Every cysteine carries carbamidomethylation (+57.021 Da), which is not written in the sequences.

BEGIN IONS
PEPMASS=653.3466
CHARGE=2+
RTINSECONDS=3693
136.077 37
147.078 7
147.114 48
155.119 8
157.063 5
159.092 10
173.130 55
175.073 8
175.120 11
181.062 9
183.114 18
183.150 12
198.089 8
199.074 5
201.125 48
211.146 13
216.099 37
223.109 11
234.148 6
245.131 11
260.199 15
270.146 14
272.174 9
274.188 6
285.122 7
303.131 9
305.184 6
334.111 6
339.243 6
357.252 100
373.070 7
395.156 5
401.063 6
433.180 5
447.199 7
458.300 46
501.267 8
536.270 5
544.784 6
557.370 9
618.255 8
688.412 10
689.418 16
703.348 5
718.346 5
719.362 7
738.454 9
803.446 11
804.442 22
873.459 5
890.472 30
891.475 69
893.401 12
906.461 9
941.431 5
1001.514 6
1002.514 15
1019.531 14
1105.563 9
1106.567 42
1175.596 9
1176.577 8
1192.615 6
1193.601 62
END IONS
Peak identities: int(SS-CO) 147.08; y1 147.11; int(SS-H2O) 157.06; a2 173.13; int(SS) 175.07; b2-H2O 183.11; int(PL-CO) 183.15; int(SQ-H2O) 198.09; b2 201.13; int(PL) 211.15; int(SQ) 216.10; y2 260.20; b3-H2O 270.15; int(SSQ-H2O) 285.12; int(SSQ) 303.13; int(SDM) 334.11; y3-H2O 339.24; y3 357.25; int(SDMV) 433.18; y4 458.30; y5 557.37; y6 688.41; y7 803.45; y8 890.47; y10 1105.56
Ranking: {"ISSQSDMVTPLK": "99%"}
Modifications: none
Share of listed intensity explained: 51%
Cleavages seen: 9 of 11
Taxon: Bombyx mori

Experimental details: Taxonomy: Bombyx mori. Conditions of this sample: material: whole animal; time: egg, freshly laid (white); stage: egg. For digestion, trypsin was used. Instrument: Orbitrap Exploris 480, HCD.